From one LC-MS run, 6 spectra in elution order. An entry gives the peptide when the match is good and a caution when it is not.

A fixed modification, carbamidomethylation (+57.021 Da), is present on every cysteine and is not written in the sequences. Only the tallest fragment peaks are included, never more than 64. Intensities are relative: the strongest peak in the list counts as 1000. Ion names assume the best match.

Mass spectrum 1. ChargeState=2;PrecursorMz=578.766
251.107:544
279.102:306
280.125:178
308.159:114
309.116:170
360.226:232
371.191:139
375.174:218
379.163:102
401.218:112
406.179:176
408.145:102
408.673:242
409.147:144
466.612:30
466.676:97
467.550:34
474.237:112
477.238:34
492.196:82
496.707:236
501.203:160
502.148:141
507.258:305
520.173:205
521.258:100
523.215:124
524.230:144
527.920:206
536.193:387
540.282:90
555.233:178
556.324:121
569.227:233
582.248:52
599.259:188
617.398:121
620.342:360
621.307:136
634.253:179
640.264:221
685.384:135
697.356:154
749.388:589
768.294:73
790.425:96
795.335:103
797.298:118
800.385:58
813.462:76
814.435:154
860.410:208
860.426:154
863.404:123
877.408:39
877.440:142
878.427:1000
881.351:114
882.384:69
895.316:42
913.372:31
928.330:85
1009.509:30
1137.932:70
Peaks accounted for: {"y3": 360.226, "y4": 507.258, "y5": 620.342, "y6": 749.388, "y7": 878.427, "y8 2+": 521.258, "b2": 279.102, "b3": 408.145, "b6": 797.298, "y7-CH4SO": 814.435, "y7-H2O": 860.426, "a2": 251.107, "int(LM[Oxidation]NV)": 474.237}
Suggested sequence: DYQ[Deamidated]ELM[Oxidation]NVK 0.98
Bond coverage: 6 of 8
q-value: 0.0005
From protein: Keratin, type II cytoskeletal 2 epidermal (KRT2, P35908)
Order taken from the database: N7-K9

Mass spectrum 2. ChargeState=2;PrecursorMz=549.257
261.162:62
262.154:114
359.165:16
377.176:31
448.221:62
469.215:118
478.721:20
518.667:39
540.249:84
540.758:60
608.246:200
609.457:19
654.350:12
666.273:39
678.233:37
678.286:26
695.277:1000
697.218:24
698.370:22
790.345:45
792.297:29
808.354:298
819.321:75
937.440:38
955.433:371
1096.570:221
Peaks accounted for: {"y2": 262.154, "y3": 377.176, "y4": 448.221, "y5": 608.246, "y6": 695.277, "y7": 808.354, "y8": 955.433, "y3-H2O": 359.165, "y7-H2O": 790.345, "y8-H2O 2+": 469.215, "parent-H2O 2+": 540.249, "int(FL)": 261.162}
Suggested sequence: AAFLSCADSR 0.99
Bond coverage: 7 of 9
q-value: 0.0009
Order taken from the database: S9-R10

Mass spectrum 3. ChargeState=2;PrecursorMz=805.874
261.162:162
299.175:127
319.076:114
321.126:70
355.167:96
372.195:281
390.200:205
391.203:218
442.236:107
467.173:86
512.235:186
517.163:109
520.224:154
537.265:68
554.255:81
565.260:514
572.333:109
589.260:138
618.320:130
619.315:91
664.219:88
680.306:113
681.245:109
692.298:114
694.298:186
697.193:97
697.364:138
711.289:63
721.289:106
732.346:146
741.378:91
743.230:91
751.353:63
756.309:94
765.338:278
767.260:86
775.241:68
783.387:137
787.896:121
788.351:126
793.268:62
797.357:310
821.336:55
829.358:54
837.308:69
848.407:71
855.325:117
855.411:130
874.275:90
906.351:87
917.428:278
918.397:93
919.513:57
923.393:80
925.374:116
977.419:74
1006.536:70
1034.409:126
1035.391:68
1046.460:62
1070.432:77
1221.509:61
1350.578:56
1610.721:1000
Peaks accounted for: {"y3": 390.200, "y5": 618.320, "y6": 732.346, "y8": 917.428, "y9": 1046.460, "y12 2+": 692.298, "b3": 299.175, "b5": 565.260, "b6": 694.298, "b7": 765.338, "b11": 1221.509, "b12": 1350.578, "y3-H2O": 372.195, "y7-NH3": 829.358, "a5": 537.265, "parent-NH3 2+": 797.357, "parent": 1610.721, "int(ALE[Cation:Al]E)": 467.173}
Suggested sequence: VQALEEANNDLENK with an aluminium ion in place of three protons (+23.958 Da) (unlocalised) 0.90
From protein: Keratin, type I cytoskeletal 9 (KRT9, P35527)

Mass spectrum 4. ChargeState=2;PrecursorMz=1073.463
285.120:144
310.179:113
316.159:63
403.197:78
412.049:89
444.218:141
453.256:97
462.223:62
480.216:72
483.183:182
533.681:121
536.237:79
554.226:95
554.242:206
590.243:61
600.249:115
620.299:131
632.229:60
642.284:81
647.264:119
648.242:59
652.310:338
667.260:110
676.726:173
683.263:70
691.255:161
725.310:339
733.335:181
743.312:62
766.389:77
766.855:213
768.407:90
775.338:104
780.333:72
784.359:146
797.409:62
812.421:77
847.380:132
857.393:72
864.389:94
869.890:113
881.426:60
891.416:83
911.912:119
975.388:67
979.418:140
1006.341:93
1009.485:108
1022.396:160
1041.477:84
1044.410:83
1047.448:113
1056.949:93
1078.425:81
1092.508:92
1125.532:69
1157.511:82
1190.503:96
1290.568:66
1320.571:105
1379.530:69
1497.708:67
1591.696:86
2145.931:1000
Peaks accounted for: {"y2": 310.179, "y4": 554.242, "y6": 766.389, "y7": 881.426, "y8": 1009.485, "y16 2+": 979.418, "b6": 648.242, "y4-H2O": 536.237, "y7-NH3": 864.389, "b7-H2O": 743.312}
Suggested sequence: TSQN[Deamidated]SELNN[Deamidated]M[Oxidation]QDLVEDYK 0.25; or TSQN[Deamidated]SELN[Deamidated]NM[Oxidation]QDLVEDYK 0.20; or TSQ[Deamidated]NSELNNM[Oxidation]QDLVEDYK via the M+1 peak 0.10; or TSQNSELN[Deamidated]N[Deamidated]M[Oxidation]QDLVEDYK 0.05; or none of these 0.40

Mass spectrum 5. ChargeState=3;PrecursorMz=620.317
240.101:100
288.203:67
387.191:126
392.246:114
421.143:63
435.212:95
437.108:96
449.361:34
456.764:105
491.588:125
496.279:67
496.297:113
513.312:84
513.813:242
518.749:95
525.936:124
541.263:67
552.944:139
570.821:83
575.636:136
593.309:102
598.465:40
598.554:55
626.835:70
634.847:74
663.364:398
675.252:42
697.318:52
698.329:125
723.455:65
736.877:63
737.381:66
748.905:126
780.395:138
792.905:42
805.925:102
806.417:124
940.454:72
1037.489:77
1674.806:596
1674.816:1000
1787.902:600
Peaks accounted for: {"y2": 288.203, "y6 2+": 392.246, "y7 2+": 456.764, "y8 2+": 513.312, "y9 2+": 570.821, "y10 2+": 634.847, "y11 2+": 663.364, "y12 2+": 736.877, "y13 2+": 780.395, "y14": 1674.816, "y15": 1787.902, "b4": 387.191, "y12 2+ isotope": 737.381}
Suggested sequence: ALN[Deamidated]SM[Oxidation]GQDLERPLELR 0.90
Bond coverage: 11 of 15
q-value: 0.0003
From protein: Desmoglein-1 (DSG1, Q02413)
Order taken from the database: R11-E14, L15-R16

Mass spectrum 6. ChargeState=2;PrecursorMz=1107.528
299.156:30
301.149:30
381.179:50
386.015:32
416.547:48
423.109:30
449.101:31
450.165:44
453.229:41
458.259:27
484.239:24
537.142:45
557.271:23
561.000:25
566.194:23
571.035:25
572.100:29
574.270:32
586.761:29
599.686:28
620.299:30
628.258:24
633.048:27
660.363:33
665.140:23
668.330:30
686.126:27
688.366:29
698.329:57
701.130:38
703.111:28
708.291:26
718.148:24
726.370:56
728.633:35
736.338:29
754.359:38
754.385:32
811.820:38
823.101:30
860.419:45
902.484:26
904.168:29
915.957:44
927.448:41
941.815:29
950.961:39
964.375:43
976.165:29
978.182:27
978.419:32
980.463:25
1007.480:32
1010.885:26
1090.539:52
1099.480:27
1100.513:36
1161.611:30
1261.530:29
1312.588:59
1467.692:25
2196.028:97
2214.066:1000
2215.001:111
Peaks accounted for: no assignments
Suggested sequence: no peptide assigned

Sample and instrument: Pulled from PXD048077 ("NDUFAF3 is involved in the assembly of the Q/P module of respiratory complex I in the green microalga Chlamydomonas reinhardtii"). The sample comes from Chlamydomonas reinhardtii. Sample conditions: material: purified mitochondria; extract: immunoprecipitation eluate. Enzyme used for proteolysis: trypsin. The data come from Q Exactive.